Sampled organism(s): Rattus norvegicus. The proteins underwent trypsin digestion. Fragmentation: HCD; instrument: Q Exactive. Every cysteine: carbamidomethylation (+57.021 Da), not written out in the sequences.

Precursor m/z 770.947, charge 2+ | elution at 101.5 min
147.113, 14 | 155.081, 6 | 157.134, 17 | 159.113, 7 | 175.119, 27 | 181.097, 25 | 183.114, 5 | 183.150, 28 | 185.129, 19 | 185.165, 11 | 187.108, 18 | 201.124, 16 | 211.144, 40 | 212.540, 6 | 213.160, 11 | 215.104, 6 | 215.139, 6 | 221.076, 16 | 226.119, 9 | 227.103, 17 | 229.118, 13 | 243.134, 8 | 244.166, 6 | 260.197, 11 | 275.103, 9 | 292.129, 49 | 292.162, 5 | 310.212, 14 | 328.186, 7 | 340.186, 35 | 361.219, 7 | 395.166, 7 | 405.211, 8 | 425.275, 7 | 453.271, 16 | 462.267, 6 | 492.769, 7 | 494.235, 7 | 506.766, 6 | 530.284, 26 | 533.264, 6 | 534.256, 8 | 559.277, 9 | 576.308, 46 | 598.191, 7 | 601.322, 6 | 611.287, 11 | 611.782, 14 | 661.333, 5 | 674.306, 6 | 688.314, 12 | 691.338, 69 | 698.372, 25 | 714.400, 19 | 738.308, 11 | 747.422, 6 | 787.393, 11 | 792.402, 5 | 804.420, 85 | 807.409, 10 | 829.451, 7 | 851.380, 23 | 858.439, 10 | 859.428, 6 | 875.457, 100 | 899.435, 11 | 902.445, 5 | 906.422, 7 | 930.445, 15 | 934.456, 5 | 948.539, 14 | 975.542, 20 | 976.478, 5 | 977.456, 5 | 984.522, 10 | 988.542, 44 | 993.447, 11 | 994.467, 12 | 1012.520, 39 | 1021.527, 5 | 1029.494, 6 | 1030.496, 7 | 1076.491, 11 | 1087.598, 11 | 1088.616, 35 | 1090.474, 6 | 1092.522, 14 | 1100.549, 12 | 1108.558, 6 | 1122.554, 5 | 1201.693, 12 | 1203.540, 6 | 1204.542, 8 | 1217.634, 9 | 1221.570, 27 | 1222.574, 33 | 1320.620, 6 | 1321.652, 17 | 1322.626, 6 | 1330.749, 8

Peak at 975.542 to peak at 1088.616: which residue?
The residue matching the gap of 113.074 is leucine or isoleucine (L/I), residue mass 113.084.

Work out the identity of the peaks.
m/z 147.113: y1
m/z 183.150: a2
m/z 211.144: b2
m/z 260.197: y2
m/z 340.186: b3
m/z 425.275: a4
m/z 453.271: b4
m/z 714.400: y12(2+)
m/z 747.422: y6
m/z 859.428: y7-NH3
m/z 975.542: y8
m/z 1088.616: y9
m/z 1201.693: y10
m/z 1330.749: y11

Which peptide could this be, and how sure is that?
LPEILVETKEELK
ID confidence: almost certain, 99%
Likely also present: YQLEKEDSVEVLAIDNTSVR, 3+, precursor 770.06. Ions: y1 175.119, b2 292.129, y3 361.219, b3 405.211, y4 462.267, b4 534.256, y5 576.308, y6 691.338, y7 804.420, y8 875.457, b7 906.422, y9 988.542, b8 993.447, b9 1092.522, b10 1221.570